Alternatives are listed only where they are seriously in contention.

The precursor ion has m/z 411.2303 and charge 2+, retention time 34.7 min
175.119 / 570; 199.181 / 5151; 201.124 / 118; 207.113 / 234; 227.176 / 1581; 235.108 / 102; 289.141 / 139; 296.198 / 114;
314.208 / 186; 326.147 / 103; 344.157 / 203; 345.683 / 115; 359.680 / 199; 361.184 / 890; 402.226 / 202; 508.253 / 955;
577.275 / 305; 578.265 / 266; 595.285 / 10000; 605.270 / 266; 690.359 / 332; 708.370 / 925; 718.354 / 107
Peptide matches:
#1 LLSFGER (confidence 0.99)
Molecular formula: C37H60N10O11
Theoretical neutral mass: 820.4443 Da
Mass error: +2.1 ppm
Explained intensity: 96%
Protein match: ATPase PAAT (PAAT, Q9H8K7)
Neutral mass: 820.446 Da
Fragment ions:
175.119 / 570 (y1); 199.181 / 5151 (a2); 201.124 / 118 (internal LS); 207.113 / 234 (internal SF-CO); 227.176 / 1581 (b2); 235.108 / 102 (internal SF); 289.141 / 139 (y5-H2O^2+); 296.198 / 114 (b3-H2O);
314.208 / 186 (b3); 326.147 / 103 (n/a); 344.157 / 203 (y3-NH3); 345.683 / 115 (y6-H2O^2+); 359.680 / 199 (n/a); 361.184 / 890 (y3); 402.226 / 202 (precursor-H2O^2+); 508.253 / 955 (y4);
577.275 / 305 (y5-H2O); 578.265 / 266 (n/a); 595.285 / 10000 (y5); 605.270 / 266 (n/a); 690.359 / 332 (y6-H2O); 708.370 / 925 (y6); 718.354 / 107 (n/a)

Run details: The sample was obtained from Homo sapiens. Proteolytic enzyme: trypsin. Frag. method: HCD.